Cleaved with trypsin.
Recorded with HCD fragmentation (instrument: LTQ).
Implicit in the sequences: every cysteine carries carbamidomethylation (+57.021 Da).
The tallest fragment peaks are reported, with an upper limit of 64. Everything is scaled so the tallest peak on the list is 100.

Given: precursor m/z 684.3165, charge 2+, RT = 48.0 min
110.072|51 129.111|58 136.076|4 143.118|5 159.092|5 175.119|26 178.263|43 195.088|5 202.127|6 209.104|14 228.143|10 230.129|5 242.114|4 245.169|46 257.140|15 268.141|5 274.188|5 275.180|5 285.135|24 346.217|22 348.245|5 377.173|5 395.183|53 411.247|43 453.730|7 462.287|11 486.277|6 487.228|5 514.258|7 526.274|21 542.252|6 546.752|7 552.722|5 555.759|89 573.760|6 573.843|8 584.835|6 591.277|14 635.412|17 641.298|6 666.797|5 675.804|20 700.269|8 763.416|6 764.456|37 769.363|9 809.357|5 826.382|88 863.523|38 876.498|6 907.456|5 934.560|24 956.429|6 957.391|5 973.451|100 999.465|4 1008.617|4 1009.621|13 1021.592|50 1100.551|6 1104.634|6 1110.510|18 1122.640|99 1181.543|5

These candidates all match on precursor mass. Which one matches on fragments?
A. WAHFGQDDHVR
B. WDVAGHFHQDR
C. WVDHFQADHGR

It is A, WAHFGQDDHVR. How many b and y ions match? 16 for A, 3 for B and 3 for C.

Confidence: very high
Annotated peaks: [(973.451, "y8"), (555.759, "y9++"), (826.382, "y7"), (395.183, "b3"), (110.072, "Imm-H"), (411.247, "y3"), (175.119, "y1"), (285.135, "internal-HF"), (526.274, "y4"), (675.804, "precursor-NH3++"), (1110.510, "y9"), (257.140, "internal-HF-CO"), (209.104, "internal-AH"), (591.277, "y10++"), (769.363, "y6"), (514.258, "a4"), (546.752, "y9-H2O++"), (542.252, "b4"), (641.298, "y5"), (956.429, "y8-NH3"), (274.188, "y2"), (230.129, "a2"), (1181.543, "y10"), (159.092, "Imm-W"), (377.173, "b3-H2O"), (487.228, "y8++"), (957.391, "b8"), (809.357, "y7-NH3")]